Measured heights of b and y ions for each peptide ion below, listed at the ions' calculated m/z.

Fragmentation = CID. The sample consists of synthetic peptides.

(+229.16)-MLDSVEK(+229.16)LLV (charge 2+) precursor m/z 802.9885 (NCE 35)
344.254 4 y3
361.211 6 b1
474.295 6 b2
589.322 43 b3
622.887 3 y9++
631.365 32 b7++
676.354 4 b4
687.907 72 b8++
701.512 10 y4
744.449 100 b9++
775.422 22 b5
830.555 5 y5
904.465 8 b6
929.623 2 y6
1016.655 33 y7
1131.682 6 y8
1244.766 6 y9

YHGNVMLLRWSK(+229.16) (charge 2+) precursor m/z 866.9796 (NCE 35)
301.130 6 b2
358.151 12 b3
376.276 89 y1
408.197 2 b7++
464.739 3 b8++
472.194 13 b4
516.332 4 y6++
571.262 4 b5
581.852 100 y7++
631.386 27 y8++
635.829 2 b10++
649.387 76 y3
679.345 20 b11++
688.408 12 y9++
702.303 19 b6
716.918 5 y10++
785.448 43 y11++
805.488 14 y4
815.387 11 b7
918.572 7 y5
928.471 5 b8
1031.656 21 y6
1084.572 52 b9
1162.697 33 y7
1270.651 3 b10
1357.683 24 b11
1375.808 29 y9
1432.830 2 y10

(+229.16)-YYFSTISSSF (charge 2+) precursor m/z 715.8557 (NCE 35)
253.118 18 y2
340.150 10 y3
393.234 3 b1
427.182 37 y4
540.266 12 y5
556.297 7 b2
641.314 6 y6
703.365 10 b3
728.346 4 y7
790.397 6 b4
875.415 9 y8
891.445 21 b5
1004.529 100 b6
1038.478 3 y9
1091.561 31 b7
1178.593 25 b8
1265.625 3 b9

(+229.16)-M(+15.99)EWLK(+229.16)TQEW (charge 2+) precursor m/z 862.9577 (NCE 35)
696.391 33 b7++
760.913 100 b8++
920.504 17 y5
1219.667 33 y7

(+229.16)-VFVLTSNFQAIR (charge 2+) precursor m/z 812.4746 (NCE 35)
288.203 1 y2
329.239 41 b1
359.240 5 y3
418.225 1 y7++
468.749 1 y8++
476.307 58 b2
487.299 12 y4
574.825 6 y10++
575.375 66 b3
634.367 10 y5
648.359 2 y11++
688.460 46 b4
748.410 14 y6
789.507 27 b5
835.442 27 y7
876.539 8 b6
936.490 58 y8
990.582 10 b7
1049.574 73 y9
1137.651 12 b8
1148.642 50 y10
1265.709 11 b9
1295.711 100 y11
1336.746 10 b10
1449.830 12 b11

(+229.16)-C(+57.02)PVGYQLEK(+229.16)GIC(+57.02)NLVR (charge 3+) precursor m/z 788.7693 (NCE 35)
331.176 1 y5++
387.718 1 y6++
390.201 14 b1
487.254 2 b2
501.314 2 y4
586.322 6 b3
594.858 15 y8++
643.344 7 b4
659.379 4 y9++
661.345 4 y5
715.921 4 y10++
767.429 100 b9++
774.429 7 y6
779.951 4 y11++
795.939 3 b10++
806.407 5 b5
831.451 9 y7
852.481 8 b11++
861.482 2 y12++
889.993 10 y13++
932.497 3 b12++
934.465 6 b6
939.527 3 y14++
988.053 68 y15++
989.518 29 b13++
1046.060 6 b14++
1047.549 5 b7
1095.594 19 b15++
1176.592 4 b8
1188.708 3 y8
1317.751 2 y9

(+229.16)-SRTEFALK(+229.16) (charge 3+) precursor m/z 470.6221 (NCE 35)
237.155 12 b2++
245.184 4 y2++
287.679 8 b3++
317.202 4 b1
352.200 79 b4++
354.236 2 y4++
376.276 100 y1
418.758 4 y5++
425.735 17 b5++
461.253 58 b6++
489.360 85 y2
517.795 25 b7++
547.332 4 y7++
560.397 54 y3
574.351 8 b3
703.394 4 b4
707.465 48 y4
836.508 6 y5
921.499 6 b6
937.556 4 y6
1034.583 4 b7

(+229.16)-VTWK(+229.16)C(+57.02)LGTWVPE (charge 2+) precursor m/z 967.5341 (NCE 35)
623.873 2 b6++
652.383 1 b7++
702.907 9 b8++
795.947 35 b9++
845.481 100 b10++
894.008 3 b11++
1689.955 3 b10

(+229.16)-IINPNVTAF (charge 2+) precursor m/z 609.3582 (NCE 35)
237.123 7 y2
338.171 36 y3
570.381 7 b3
648.335 7 y6
880.545 100 b6
981.593 21 b7

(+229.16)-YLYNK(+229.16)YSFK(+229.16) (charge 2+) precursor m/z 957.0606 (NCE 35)
376.276 65 y1
393.234 49 b1
506.318 45 b2
523.344 42 y2
565.852 6 y5++
570.845 13 b5++
610.376 76 y3
622.874 27 y6++
652.376 17 b6++
669.381 38 b3
695.892 30 b7++
704.405 33 y7++
760.948 100 y8++
769.426 25 b8++
773.440 80 y4
783.424 41 b4
1130.697 43 y5
1140.682 59 b5
1244.740 73 y6
1303.745 62 b6
1390.777 34 b7
1407.804 72 y7
1520.888 54 y8
1537.846 34 b8

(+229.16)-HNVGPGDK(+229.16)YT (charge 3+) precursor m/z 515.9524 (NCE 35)
241.140 10 b2++
283.129 8 y2
290.674 20 b3++
319.185 45 b4++
367.229 20 b1
396.222 16 b6++
453.735 37 b7++
455.248 100 y6++
481.272 24 b2
483.758 96 y7++
533.293 8 y8++
580.340 94 b3
590.314 18 y9++
632.364 41 b8++
637.362 69 b4
640.387 20 y3
713.896 6 b9++
755.414 12 y4
812.435 12 y5
909.488 18 y6
966.509 14 y7

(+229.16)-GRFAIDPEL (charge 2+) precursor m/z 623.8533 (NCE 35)
358.197 3 y3
387.745 1 b5++
445.258 100 b6++
558.306 2 b8++
889.509 7 b6

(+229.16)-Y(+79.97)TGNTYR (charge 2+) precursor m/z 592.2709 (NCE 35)
175.119 7 y1
338.182 15 y2
439.230 10 y3
473.200 10 b1
553.273 100 y4
574.248 24 b2
610.294 4 y5
631.269 7 b3
711.342 7 y6
745.312 16 b4
846.360 8 b5
1009.423 10 b6

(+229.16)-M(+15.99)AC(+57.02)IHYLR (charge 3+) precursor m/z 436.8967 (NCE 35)
288.203 17 y2
294.666 67 y4++
429.712 33 b5++
451.266 100 y3
511.243 17 b6++
567.786 17 b7++
588.325 67 y4
608.273 33 b3
721.357 33 b4